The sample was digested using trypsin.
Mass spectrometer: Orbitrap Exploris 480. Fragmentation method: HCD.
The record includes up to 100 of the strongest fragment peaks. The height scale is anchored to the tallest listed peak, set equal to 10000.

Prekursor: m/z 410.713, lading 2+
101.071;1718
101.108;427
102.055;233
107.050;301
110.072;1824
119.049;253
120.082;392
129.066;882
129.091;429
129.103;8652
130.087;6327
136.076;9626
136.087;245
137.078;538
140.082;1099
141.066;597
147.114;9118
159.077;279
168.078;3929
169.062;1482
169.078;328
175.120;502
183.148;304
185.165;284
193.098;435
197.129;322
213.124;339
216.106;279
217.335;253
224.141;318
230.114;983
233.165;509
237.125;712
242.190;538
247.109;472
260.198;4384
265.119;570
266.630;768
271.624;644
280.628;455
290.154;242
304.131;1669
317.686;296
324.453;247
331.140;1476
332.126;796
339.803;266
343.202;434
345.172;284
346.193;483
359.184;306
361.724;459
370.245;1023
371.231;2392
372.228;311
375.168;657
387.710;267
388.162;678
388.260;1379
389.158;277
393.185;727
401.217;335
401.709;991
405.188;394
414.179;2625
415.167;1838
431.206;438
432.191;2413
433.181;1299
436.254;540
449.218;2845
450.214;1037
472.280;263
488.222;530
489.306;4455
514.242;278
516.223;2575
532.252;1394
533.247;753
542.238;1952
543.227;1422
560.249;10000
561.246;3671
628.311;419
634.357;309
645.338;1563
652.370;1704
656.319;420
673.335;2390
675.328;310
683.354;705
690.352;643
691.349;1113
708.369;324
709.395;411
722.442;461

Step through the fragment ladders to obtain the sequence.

The precursor is at m/z 410.713, its charge is 2+, and its neutral mass is 819.411 Da.

The y ladder begins at 19.018 (water plus a proton) and is read from the C-terminus:
y1 147.114: +128.096 = K
y2 260.198: +113.084 = L/I
y3 388.260: +128.062 = Q
y4 489.306: +101.046 = T
y5 652.370: +163.064 = Y
y6 709.395: +57.025 = G
From the end of the y ladder to the whole peptide (MH+): 111.02 = a gap that this step does not resolve

b ladder, starting at 1.007 for a proton, read from the N-terminus:
b? 169.062: +168.055 = a gap that this step does not resolve
b? 332.126: +163.064 = Y

What the steps support is [gap 111.02]GYTQLK; they leave the rest open. Read L as L or I.

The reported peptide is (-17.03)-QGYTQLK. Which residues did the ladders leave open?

Gap 111.02 -> (-17.03)-Q (111.032)
Whole peptide: calculated 819.413 Da, measured 819.411.

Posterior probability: 90%
Annotated peaks:
ion	m/z
y1	147.114
y2	260.198
y3	388.260
y4	489.306
y5	652.370
y6	709.395
b2	169.062
b3	332.126
y1-H2O	129.103
y1-NH3	130.087
y3-H2O	370.245
y3-NH3	371.231
y4-NH3	472.280
y5-H2O	634.357
y5-H2O++	317.686
y6-H2O++	346.193
b4-H2O	415.167
b5-H2O	543.227
a2	141.066
a3	304.131
precursor-H2O++	401.709
int. TQL	343.202
immonium Q	101.071
immonium K	101.108
immonium Y	136.076
immonium Y M+1	137.078